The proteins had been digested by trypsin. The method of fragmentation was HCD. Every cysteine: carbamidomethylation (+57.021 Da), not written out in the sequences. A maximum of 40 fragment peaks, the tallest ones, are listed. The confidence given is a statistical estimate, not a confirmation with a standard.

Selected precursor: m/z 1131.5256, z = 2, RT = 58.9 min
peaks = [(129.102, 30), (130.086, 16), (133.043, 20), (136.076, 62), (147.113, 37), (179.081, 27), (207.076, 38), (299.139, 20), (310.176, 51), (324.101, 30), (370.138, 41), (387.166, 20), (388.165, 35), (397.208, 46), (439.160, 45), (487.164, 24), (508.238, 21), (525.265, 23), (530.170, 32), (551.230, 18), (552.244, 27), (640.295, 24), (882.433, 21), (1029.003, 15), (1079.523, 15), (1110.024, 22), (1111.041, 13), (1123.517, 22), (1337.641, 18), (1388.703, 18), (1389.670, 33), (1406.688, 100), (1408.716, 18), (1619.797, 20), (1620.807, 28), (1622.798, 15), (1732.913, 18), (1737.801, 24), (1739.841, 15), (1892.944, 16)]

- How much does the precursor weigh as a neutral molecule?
  Neutral mass = 2 × (m/z − 1.00728) = 2261.037 Da.

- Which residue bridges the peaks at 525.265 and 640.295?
  That is a gap of 115.030, so it matches aspartate (D) (residue mass 115.027).

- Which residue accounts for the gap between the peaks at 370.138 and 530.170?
  A residue mass of 160.031, that of cysteine (C) with carbamidomethylation, matches the observed gap of 160.032.

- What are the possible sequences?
  1. (carb)-YYCLNVPLRDGIDDQSYK (confidence 99%)

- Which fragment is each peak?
  y12 (1406.688); imm(Y) (136.076); y2 (310.176); y3 (397.208); b2 (370.138); b1 (207.076); y1 (147.113); int. CLN (388.165); y12-17 (1389.670); b3 (530.170); int. YC (324.101); y1-18 (129.102); y14 isotope (1620.807); a1 (179.081); y5 (640.295); b14 (1737.801); y4 (525.265); y4-17 (508.238); y14 (1619.797); imm(C(cam)) (133.043); int. YCLN (551.230); b10 (1337.641); y16 (1892.944); y1-17 (130.086)

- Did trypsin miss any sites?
  Missed cleavage count: 1; located after R9.

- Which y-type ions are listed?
  y1, y2, y3, y4, y5, y12, y14 and y16.